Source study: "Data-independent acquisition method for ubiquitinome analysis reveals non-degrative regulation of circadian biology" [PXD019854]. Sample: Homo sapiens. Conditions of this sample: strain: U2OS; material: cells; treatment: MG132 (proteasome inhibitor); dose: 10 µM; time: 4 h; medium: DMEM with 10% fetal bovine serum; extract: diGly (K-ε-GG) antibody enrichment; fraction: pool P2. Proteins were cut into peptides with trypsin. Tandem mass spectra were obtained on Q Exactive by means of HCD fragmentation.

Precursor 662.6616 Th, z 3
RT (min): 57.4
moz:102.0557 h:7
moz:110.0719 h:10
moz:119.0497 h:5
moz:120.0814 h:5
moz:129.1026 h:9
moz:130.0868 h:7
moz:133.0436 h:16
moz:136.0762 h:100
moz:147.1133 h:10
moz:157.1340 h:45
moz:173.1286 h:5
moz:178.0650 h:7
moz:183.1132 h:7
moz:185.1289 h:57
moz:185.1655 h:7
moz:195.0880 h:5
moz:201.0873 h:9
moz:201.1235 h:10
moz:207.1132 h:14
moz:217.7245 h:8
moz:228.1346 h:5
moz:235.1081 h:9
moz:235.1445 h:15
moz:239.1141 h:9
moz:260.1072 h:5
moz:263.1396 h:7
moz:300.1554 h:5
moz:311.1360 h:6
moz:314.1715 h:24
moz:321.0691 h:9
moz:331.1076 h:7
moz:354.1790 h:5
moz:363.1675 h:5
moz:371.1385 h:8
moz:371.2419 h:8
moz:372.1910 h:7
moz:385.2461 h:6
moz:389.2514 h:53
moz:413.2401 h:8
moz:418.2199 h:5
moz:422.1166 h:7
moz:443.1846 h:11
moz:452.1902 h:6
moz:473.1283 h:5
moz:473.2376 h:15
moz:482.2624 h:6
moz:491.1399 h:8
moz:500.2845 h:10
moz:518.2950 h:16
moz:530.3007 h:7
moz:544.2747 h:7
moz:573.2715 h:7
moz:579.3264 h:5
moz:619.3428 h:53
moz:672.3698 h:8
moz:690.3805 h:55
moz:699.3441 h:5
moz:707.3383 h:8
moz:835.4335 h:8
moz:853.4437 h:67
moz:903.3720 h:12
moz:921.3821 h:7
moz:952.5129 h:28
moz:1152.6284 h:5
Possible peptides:
1. LAEVC[Carbamidomethyl]C[Carbamidomethyl]TSIVYATEK[GG]K (75%)
2. IAEVC[Carbamidomethyl]C[Carbamidomethyl]TSIVYATEK[GG]K (20%)
Annotation for the leading candidate: 102.0557 -> imm(E) | 129.1026 -> y1-18 | 130.0868 -> y1-17 | 133.0436 -> imm(C(cam)) | 136.0762 -> imm(Y) | 147.1133 -> y1 | 157.1340 -> a2 | 173.1286 -> int SI-28 | 183.1132 -> int SI-18 | 185.1289 -> b2 | 201.0873 -> int AE | 201.1235 -> int SI | 207.1132 -> int YA-28 | 235.1081 -> int YA | 235.1445 -> int VY-28 | 260.1072 -> int VC[Carbamidomethyl] | 263.1396 -> int VY | 300.1554 -> int AEV | 314.1715 -> b3 | 321.0691 -> int C[Carbamidomethyl]C[Carbamidomethyl] | 354.1790 -> int EK[GG]-18 | 371.2419 -> y2-18 | 372.1910 -> int EK[GG] | 385.2461 -> a4 | 389.2514 -> y2 | 413.2401 -> b4 | 418.2199 -> y6-18(2+) | 422.1166 -> int C[Carbamidomethyl]C[Carbamidomethyl]T | 473.2376 -> int TEK[GG] | 500.2845 -> y3-18 | 518.2950 -> y3 | 544.2747 -> int ATEK[GG] | 573.2715 -> b5 | 619.3428 -> y4 | 672.3698 -> y5-18 | 690.3805 -> y5 | 835.4335 -> y6-18 | 853.4437 -> y6 | 903.3720 -> b8-18 | 921.3821 -> b8 | 952.5129 -> y7 | 1152.6284 -> y9